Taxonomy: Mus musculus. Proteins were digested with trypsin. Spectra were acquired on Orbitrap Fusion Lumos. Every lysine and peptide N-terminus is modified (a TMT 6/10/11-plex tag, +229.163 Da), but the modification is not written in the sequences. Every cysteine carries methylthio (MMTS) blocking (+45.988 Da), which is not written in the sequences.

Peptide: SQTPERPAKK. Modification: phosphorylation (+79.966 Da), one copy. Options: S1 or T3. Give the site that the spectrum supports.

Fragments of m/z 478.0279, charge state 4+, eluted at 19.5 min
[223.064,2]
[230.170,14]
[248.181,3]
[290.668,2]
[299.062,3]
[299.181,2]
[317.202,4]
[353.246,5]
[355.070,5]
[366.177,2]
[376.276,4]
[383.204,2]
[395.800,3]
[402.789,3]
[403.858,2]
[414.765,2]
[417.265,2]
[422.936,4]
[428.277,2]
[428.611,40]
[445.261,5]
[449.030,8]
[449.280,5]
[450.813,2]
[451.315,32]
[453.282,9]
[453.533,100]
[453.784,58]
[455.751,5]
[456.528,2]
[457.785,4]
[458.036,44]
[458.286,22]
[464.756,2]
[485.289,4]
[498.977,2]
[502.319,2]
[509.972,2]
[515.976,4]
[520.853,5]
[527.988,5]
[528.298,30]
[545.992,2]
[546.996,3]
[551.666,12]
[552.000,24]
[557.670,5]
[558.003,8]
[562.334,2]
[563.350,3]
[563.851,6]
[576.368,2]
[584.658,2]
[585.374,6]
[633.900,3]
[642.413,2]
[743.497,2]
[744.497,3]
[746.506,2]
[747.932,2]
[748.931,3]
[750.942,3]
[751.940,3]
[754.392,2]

T3 fits b1+ at 317.202 and b2+ at 445.261; the alternative, S1, fails to. Localized to T3: SQT[+79.9663]PERPAKK.

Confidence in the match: 0.99
Peaks accounted for: tag ion 230.17 | b1+ 317.20 | y5+++ 353.25 | y1+ 376.28 | int(PER) 383.20 | y3++ 402.79 | a2+ 417.27 | y7+++ 428.61 | b2+ 445.26 | y4++ 451.32 | precursor-H3PO4++++ 453.53 | precursor-H3PO4++++ isotope 453.78 | b6-H3PO4++ 455.75 | y5-NH3++ 520.85 | b3-H3PO4+ 528.30 | y6-NH3++ 585.37 | y7-NH3++ 633.90 | y7++ 642.41 | b5-H3PO4+ 754.39